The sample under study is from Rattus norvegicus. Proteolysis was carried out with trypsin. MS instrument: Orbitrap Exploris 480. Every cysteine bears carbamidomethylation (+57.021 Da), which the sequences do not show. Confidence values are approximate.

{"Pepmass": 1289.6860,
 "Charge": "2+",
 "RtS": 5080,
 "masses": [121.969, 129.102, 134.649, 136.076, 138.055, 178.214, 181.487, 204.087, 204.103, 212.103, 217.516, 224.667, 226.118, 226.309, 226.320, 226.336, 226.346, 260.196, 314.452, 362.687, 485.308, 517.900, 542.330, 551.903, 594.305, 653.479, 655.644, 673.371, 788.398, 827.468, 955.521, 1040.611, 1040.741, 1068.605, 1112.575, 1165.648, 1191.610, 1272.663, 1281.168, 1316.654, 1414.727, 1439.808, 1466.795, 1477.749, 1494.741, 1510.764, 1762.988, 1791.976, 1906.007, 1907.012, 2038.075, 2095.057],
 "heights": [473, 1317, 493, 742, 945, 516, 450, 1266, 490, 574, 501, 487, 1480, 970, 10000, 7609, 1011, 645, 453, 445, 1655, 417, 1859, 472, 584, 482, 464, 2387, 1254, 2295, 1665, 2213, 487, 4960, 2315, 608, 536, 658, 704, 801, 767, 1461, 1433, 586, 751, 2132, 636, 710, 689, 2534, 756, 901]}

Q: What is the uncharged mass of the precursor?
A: The expression (m/z − 1.00728) × 2 evaluates to 2577.357 Da.

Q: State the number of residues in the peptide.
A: Number of residues: 23.

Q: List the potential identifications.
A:
#1 LTVLREDQLPPGFPNIDMGPQLK 0.99

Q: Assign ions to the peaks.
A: 260.196 -> y_2 +LK | 485.308 -> y_4 +PQ | 542.330 -> y_5 +G | 673.371 -> y_6 +M | 788.398 -> y_7 +D | 1112.575 -> y_10 +PNI | 1316.654 -> y_12 +GF | 1510.764 -> y_14 +PP | 827.468 -> b_7 | 955.521 -> b_8 +Q | 1068.605 -> b_9 +L | 1165.648 -> b_10 +P | 1466.795 -> b_13 +PGF | 1906.007 -> b_17 | 129.102 -> y_1-18 | 1040.611 -> a_9 | 1281.168 -> precursor-17(2+)